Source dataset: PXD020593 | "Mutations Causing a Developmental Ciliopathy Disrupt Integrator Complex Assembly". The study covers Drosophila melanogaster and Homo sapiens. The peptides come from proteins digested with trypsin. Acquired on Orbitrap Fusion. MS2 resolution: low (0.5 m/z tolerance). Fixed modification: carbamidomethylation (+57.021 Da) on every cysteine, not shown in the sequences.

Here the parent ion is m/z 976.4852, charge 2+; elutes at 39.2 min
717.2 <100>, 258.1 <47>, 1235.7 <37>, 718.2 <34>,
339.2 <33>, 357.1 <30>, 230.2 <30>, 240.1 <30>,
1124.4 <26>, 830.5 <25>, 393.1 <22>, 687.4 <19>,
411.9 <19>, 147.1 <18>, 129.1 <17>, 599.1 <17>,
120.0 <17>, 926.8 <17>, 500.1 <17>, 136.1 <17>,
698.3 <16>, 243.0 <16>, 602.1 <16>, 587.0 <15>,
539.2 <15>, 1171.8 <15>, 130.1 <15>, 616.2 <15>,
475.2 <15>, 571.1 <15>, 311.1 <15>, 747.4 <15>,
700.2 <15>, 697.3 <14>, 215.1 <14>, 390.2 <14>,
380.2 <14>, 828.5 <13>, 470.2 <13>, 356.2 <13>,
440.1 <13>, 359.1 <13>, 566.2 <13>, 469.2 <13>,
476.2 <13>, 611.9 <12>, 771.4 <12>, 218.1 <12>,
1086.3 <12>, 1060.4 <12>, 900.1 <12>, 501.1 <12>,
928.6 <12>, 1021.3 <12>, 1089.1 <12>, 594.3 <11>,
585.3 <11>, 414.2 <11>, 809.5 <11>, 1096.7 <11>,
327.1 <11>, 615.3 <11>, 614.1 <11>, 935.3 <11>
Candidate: EQVMNLLM(+15.99)FLPTWDAK (firm, 99%)
Molecular formula: C89H138N20O25S2; Calculated monoisotopic mass: 1950.9583 Da; Precursor mass error: -1.3 ppm; Explained intensity: 50%; Cleavages seen: 8 of 15
Annotation: 120.0 (immonium F) | 129.1 (y1-H2O) | 147.1 (y1) | 218.1 (y2) | 230.2 (a2) | 240.1 (b2-H2O) | 258.1 (b2) | 339.2 (b3-H2O) | 357.1 (b3) | 470.2 (b4-H2O) | 585.3 (b5-NH3) | 602.1 (b5) | 687.4 (a6) | 697.3 (b6-H2O) | 698.3 (b6-NH3) | 700.2 (y6-NH3) | 717.2 (y6) | 718.2 (y6 isotope) | 828.5 (b7) | 830.5 (y7) | 1124.4 (y9) | 1235.7 (b10)